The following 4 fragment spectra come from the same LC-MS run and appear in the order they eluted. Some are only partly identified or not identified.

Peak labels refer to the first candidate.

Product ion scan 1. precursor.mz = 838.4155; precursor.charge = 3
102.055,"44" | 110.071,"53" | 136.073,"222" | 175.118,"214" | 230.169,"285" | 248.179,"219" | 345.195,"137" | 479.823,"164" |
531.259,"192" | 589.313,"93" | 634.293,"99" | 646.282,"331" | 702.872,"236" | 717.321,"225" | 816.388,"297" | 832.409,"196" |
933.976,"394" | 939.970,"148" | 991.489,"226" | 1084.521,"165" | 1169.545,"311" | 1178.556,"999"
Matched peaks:
ion	m/z
y1	175.118
b1	345.195
b3	531.259
b4	646.282
b5	717.321
b6	816.388
b13 2+	939.970
precursor-H2O 3+	832.409
Imm-E	102.055
Imm-Y	136.073
tag ion	230.169
Proposed peptide: [+229.1629]-DADDAVYELNGK[+229.1629]ELC[+58.0055]GER (probable, 90%)
Protein: Serine/arginine-rich splicing factor 6 (SRSF6, Q13247)

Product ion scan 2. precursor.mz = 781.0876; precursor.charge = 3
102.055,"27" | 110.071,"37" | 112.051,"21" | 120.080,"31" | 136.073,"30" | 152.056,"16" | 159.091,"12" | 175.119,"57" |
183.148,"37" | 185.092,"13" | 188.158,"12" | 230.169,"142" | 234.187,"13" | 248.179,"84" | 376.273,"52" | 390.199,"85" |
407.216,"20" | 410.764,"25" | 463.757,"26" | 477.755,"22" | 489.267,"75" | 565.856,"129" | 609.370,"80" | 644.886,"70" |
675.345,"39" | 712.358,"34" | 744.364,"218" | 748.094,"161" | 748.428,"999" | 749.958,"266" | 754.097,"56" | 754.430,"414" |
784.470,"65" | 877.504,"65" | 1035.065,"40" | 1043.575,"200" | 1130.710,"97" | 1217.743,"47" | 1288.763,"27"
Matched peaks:
ion	m/z
y1	175.119
y8	1130.710
y8 2+	565.856
y9	1217.743
y9 2+	609.370
y10	1288.763
y10 2+	644.886
y12 2+	749.958
y13-H3PO4 2+	784.470
y14-H3PO4 2+	877.504
b15-H3PO4 2+	1035.065
precursor-H3PO4 3+	748.428
SP internal	185.092
Imm-W	159.091
tag ion	230.169
Proposed peptide: [+229.1629]-C[+58.0055]VWS[+79.9663]PLASPSTSILK[+229.1629]R (probable, 90%)
Protein: Telomere-associated protein RIF1 (RIF1, Q5UIP0)

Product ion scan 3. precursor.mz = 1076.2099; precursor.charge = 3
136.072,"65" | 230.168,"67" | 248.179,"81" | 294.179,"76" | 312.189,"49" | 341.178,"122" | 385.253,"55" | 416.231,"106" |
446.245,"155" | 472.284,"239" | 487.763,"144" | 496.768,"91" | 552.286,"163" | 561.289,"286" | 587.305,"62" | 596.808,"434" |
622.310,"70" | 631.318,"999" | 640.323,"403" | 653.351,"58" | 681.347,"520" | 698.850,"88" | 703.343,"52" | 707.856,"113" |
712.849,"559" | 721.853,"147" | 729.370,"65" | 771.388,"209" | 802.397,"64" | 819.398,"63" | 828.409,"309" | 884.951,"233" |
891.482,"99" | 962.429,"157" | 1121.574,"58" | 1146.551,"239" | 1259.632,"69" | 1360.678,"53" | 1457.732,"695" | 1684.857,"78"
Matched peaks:
ion	m/z
y3	385.253
y4	472.284
y5	587.305
y7	802.397
b2	416.231
b4	681.347
b4 2+	341.178
b6	891.482
b6 2+	446.245
b7 2+	496.768
b8	1121.574
b8 2+	561.289
b9 2+	596.808
b10 2+	640.323
b11 2+	721.853
b12 2+	771.388
b13 2+	828.409
b14 2+	884.951
b7-H2O 2+	487.763
b8-H2O 2+	552.286
b10-H2O 2+	631.318
b11-H2O 2+	712.849
b13-H2O 2+	819.398
a4	653.351
PLT-H2O internal	294.179
PLT internal	312.189
Imm-Y	136.072
tag ion	230.168
Proposed peptide: [+229.1629]-ADHQPLTEASYVNLPTIALC[+58.0055]NTDSPLR (probable, 90%)

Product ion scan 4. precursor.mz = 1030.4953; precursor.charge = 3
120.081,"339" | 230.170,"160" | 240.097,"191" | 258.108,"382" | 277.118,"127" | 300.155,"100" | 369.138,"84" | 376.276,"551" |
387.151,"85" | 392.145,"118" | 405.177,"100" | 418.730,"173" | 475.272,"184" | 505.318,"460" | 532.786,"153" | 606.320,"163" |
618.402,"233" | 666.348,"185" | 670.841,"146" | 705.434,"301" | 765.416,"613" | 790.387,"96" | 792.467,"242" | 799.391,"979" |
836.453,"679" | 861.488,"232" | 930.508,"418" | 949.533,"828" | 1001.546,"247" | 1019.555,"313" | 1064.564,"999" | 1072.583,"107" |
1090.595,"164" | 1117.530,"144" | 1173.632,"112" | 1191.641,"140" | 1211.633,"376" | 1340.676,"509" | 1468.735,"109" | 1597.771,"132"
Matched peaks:
ion	m/z
y1	376.276
y2	505.318
y3	618.402
y4	705.434
y5	792.467
y8	1117.530
y6-H3PO4	861.488
y8-H3PO4	1019.555
y9-H3PO4	1090.595
y10-H3PO4	1191.641
ALD internal	300.155
EQE-H2O internal	369.138
EQE internal	387.151
DFE internal	392.145
FEQ internal	405.177
Imm-F	120.081
tag ion	230.170
Proposed peptide: [+229.1629]-LC[+58.0055]YVALDFEQEMATAASS[+79.9663]SSLEK[+229.1629] (likely, 80%)

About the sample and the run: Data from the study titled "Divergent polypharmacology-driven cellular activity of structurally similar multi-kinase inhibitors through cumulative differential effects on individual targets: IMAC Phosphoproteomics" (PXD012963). The biological material was derived from Homo sapiens. The study compares two structurally related multi-kinase inhibitors, foretinib and cabozantinib, in lung cancer cells to explain their different anticancer activity. This dataset holds IMAC phosphoproteomics of H1155 cells treated with either drug or DMSO in duplicate, with all six samples combined in one TMT 6-plex pool and split into fractions. Sample conditions: strain: NCI-H1155; material: cells; health: lung cancer cell line; dose: 1 µM; time: 3 h; extract: IMAC phosphopeptide enrichment; tmt channels: DMSO vehicle, foretinib, cabozantinib (duplicates each). Enzyme used for proteolysis: trypsin. Analysis was carried out on Q Exactive.